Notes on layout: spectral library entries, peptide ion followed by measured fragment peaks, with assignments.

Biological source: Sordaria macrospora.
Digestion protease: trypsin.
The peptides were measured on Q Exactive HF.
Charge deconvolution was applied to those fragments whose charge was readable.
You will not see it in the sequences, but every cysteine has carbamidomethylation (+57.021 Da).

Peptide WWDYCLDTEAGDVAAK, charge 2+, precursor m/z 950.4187
131.0689|26 / 132.0810|75 / 136.0762|193 (imm(Y)) / 147.1130|110 (y1) / 156.0811|57 / 159.0920|593 (imm(W)) / 159.1130|74 / 169.0762|72
170.0604|123 / 171.1134|29 (internal-VA) / 181.0970|58 / 200.1391|59 (y2-H2O) / 201.1239|31 (y2-NH3) / 214.0979|900 / 215.1389|30 / 218.1504|153 (y2)
228.1127|68 / 233.1287|108 / 246.1264|63 (internal-CL-CO) / 261.1219|52 / 272.1243|28 (internal-GDV) / 274.1206|31 (internal-CL) / 283.1230|69 / 289.1877|193 (y3)
292.1285|32 / 302.1122|117 (internal-WD) / 324.1007|71 (internal-YC) / 328.1466|154 / 342.1093|286 / 343.1613|29 (internal-AGDV) / 345.1712|578 (a2) / 356.1403|199
373.1675|228 (b2) / 388.2566|303 (y4) / 389.1479|73 (internal-CLD) / 439.1268|85 (internal-DYC) / 465.1781|75 (internal-WDY) / 471.1683|282 / 474.1812|30 / 488.1927|441 (b3)
503.2799|89 (y5) / 552.2114|75 (internal-DYCL) / 560.3045|331 (y6) / 589.2097|31 / 623.2614|69 (a4) / 631.3443|290 (y7) / 632.3357|73 / 634.2255|29
651.2533|93 (b4) / 688.2740|31 / 703.2506|34 / 760.3848|150 (y8) / 766.2654|31 / 861.4335|430 (y9) / 976.4593|675 (y10) / 1089.5464|542 (y11)
1129.4714|76 / 1249.5752|533 (y12) / 1339.6218|102 / 1358.1832|51 / 1412.6310|200 (y13) / 1509.6379|57 / 1527.6633|1000 (y14) / 1713.7158|32
Estimated confidence: high, 99%

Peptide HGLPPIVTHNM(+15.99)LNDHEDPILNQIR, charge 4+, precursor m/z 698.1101
195.0879|249 (b2) / 201.1238|97 (internal-VT) / 211.1445|76 (internal-LP) / 223.1086|53 / 270.1762|50 / 287.1357|54 / 290.1609|223 (b3-H2O) / 308.1696|245 (b3)
405.2242|78 (b4) / 530.3055|114 (y4) / 573.3186|164 / 599.3240|97 / 607.9647|58 (b16 3+) / 615.3632|119 (b6) / 625.3121|93 / 631.3175|49
643.3909|158 (y5) / 645.8323|120 / 693.8483|50 (parent-NH3 4+) / 714.4263|57 (b7) / 732.3640|72 (y12 2+) / 734.4145|74 / 744.3781|86 / 744.8707|52
756.4691|62 (y6) / 805.4102|125 / 806.7542|75 / 807.0785|84 / 815.3574|90 / 842.4574|83 / 853.5264|1000 (y7) / 878.4677|61
888.4384|51 / 890.4707|57 / 893.4193|186 / 908.4390|98 / 949.4398|83 / 968.5575|246 (y8) / 970.4995|65 / 996.4969|111
1062.5062|141 / 1085.5073|111 / 1088.5176|58 / 1097.5938|100 (y9) / 1098.5818|53 / 1198.5878|57 / 1206.5822|169 / 1248.5970|69
1290.6487|94 / 1376.6755|81 / 1555.7604|94 (b14) / 1565.7294|87 / 1610.8027|120 / 1664.8293|195 (a15) / 1692.8267|103 (b15) / 1773.8879|80 (y15-CH4SO)
1819.9329|108 / 1837.8881|132 (y15) / 1936.9011|516 (b17) / 1974.9484|52 (y16) / 2075.9817|101 (y17) / 2464.2114|93 (y21-H2O) / 2482.2476|764 (y21) / 2725.3987|236
Estimated confidence: high, 99%